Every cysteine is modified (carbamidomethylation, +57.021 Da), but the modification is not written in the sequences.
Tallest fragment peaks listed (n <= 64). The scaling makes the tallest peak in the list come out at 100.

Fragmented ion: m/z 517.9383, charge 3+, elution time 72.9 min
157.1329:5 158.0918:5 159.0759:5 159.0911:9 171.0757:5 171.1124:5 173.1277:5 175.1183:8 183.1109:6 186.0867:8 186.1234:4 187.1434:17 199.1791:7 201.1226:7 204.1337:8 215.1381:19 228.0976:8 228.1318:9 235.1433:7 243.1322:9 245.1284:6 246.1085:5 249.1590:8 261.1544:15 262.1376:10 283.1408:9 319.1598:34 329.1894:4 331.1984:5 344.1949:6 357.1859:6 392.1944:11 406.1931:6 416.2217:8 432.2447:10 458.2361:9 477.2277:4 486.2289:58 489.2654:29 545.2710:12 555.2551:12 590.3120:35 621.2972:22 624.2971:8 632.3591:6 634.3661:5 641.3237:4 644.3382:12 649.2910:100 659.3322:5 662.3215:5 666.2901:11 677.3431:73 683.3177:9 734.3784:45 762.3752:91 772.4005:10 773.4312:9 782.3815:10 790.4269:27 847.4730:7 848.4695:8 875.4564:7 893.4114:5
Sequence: RAEEYLISTGIGDK
Estimated probability: 0.99
Lower-ranked matches: n/a
Modified residues: none | Formula: C67H110N18O24 | Bonds covered: 10 of 13 | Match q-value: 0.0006 | Neutral mass: 1550.793 Da | Stretches of unproven order: R1-E3, D13-K14
Interpreted peaks:
internal TG: 159.0759
internal GI: 171.1124
internal IS-CO: 173.1277
internal IS-H2O: 183.1109
internal IS: 201.1226
internal STG-H2O: 228.0976
internal GIG: 228.1318
internal STG: 246.1085
y2: 262.1376
y3: 319.1598
a3: 329.1894
b3: 357.1859
internal EYL: 406.1931
y4: 432.2447
a4: 458.2361
b4: 486.2289
y5: 489.2654
y6: 590.3120
a5: 621.2972
b5: 649.2910
y7-H2O: 659.3322
y7: 677.3431
a6: 734.3784
b6: 762.3752
y8: 790.4269
b7: 875.4564

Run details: The digestion used trypsin. Spectra from Q Exactive.